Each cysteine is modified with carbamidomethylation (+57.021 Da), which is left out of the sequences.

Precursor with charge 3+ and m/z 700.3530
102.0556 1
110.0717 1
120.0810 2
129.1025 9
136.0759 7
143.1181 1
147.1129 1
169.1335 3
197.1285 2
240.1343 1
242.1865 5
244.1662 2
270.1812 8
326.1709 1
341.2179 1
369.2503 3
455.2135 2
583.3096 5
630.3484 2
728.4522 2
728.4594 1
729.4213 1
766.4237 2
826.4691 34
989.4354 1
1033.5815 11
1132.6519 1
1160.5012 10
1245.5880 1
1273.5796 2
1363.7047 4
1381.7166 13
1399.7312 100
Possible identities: {"TKDNFYGYNGIPVEEKPK": 0.90}
Mods: none; Molecular formula: C96H143N23O30; Precursor error: +0.0 ppm; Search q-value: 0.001; From protein: Protein SPT2 homolog (SPTY2D1, E1BUG7); Residues: 89-106; Observed mass: 2098.037 Da; Residues whose order the peaks leave open: T1-Y8, N9-G10, E14-K16
Ions assigned:
102.0556 1 imm. E
110.0717 1 ?
120.0810 2 imm. F
129.1025 9 y1-H2O
136.0759 7 imm. Y
143.1181 1 ?
147.1129 1 y1
169.1335 3 ?
197.1285 2 ?
240.1343 1 ?
242.1865 5 ?
244.1662 2 y2
270.1812 8 ?
326.1709 1 internal PVE
341.2179 1 ?
369.2503 3 ?
455.2135 2 internal PVEE
583.3096 5 internal PVEEK
630.3484 2 y5
728.4522 2 ?
728.4594 1 ?
729.4213 1 y6
766.4237 2 ?
826.4691 34 y7
989.4354 1 b8
1033.5815 11 ?
1132.6519 1 ?
1160.5012 10 b10
1245.5880 1 a11
1273.5796 2 b11
1363.7047 4 ?
1381.7166 13 ?
1399.7312 100 ?

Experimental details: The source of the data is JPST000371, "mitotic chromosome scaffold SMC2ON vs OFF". The origin of the sample is Gallus gallus. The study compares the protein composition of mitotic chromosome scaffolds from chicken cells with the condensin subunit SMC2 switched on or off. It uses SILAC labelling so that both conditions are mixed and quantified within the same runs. The protease here was trypsin. The spectra were recorded on LTQ Orbitrap Velos.